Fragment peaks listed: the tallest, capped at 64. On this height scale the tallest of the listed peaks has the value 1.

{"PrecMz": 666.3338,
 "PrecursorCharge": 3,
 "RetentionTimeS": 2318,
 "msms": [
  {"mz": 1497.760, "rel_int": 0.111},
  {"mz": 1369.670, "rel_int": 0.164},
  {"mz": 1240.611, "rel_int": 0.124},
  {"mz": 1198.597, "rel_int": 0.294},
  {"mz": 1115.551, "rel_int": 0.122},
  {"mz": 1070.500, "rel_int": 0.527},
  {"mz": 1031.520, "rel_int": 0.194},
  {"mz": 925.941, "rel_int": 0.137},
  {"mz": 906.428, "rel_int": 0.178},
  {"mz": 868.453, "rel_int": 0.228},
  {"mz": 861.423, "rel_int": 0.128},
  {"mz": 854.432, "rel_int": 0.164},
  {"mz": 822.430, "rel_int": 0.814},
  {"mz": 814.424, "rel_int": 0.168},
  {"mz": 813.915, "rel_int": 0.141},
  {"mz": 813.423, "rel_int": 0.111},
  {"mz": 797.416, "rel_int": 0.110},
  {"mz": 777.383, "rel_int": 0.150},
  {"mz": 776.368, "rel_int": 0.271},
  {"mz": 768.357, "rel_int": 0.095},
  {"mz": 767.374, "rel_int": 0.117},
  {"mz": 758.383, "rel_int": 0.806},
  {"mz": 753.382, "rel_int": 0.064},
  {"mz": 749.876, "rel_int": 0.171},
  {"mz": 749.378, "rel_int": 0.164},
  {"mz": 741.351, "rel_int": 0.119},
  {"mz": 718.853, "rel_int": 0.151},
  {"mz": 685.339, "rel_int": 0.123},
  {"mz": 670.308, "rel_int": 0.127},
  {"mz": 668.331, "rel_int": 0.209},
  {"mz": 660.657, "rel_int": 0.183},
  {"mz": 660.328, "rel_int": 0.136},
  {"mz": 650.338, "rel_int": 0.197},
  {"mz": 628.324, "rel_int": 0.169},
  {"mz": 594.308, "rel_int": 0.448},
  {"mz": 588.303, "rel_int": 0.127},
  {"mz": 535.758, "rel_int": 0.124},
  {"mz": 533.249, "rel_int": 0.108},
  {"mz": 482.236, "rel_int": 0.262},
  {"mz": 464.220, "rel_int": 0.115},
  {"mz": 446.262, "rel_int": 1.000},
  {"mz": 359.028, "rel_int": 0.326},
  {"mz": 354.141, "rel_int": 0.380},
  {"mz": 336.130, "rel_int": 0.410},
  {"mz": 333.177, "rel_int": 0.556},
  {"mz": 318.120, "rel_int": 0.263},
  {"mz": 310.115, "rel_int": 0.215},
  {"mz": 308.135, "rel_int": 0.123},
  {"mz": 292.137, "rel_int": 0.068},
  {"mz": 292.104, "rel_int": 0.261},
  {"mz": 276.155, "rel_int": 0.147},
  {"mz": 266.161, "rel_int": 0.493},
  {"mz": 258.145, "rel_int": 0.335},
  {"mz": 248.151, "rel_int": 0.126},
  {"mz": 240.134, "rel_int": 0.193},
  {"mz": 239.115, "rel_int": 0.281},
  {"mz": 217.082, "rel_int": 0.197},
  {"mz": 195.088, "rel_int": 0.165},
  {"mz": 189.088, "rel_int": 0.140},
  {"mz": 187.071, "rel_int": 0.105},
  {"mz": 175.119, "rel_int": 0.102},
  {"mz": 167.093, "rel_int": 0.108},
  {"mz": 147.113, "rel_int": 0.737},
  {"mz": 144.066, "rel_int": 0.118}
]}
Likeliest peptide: DTHKSEIAHRFNDLGEK
Assignment confidence: high, 99%
PTMs: none
Calculated mass: 1995.9763 Da
Error: +1.7 ppm
Intensity explained: 65%
Bond coverage: 11 of 16
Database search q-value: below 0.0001
From protein: Albumin (ALB, P35747)
Residues whose order the peaks leave open: D1-T2, S5-E6, I7-A8, H9-R10, F11-N12
Fragment assignments: 147.113 = y1 | 167.093 = y3++ | 187.071 = internal GE | 189.088 = a2 | 217.082 = b2 | 239.115 = internal TH | 258.145 = y2-H2O | 266.161 = internal HK | 276.155 = y2 | 333.177 = y3 | 336.130 = b3-H2O | 354.141 = b3 | 446.262 = y4 | 464.220 = b4-H2O | 482.236 = b4 | 533.249 = internal RFND | 588.303 = b10++ | 594.308 = y15+++ | 650.338 = y11++ | 660.328 = prec-H2O+++ | 660.657 = prec-NH3+++ | 718.853 = b12++ | 749.378 = y13-H2O++ | 749.876 = y13-NH3++ | 758.383 = y13++ | 776.368 = b13++ | 813.423 = y14-H2O++ | 813.915 = y14-NH3++ | 814.424 = y14-NH3++ isotope | 822.430 = y14++ | 861.423 = b15++ | 925.941 = b16++ | 1115.551 = y9 | 1497.760 = y13-H2O

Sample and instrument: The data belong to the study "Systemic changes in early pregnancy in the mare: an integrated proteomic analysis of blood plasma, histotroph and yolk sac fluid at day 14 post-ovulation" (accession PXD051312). Taxonomy: Equus caballus. Proteins were subjected to digestion with trypsin. Method used for fragmentation: HCD.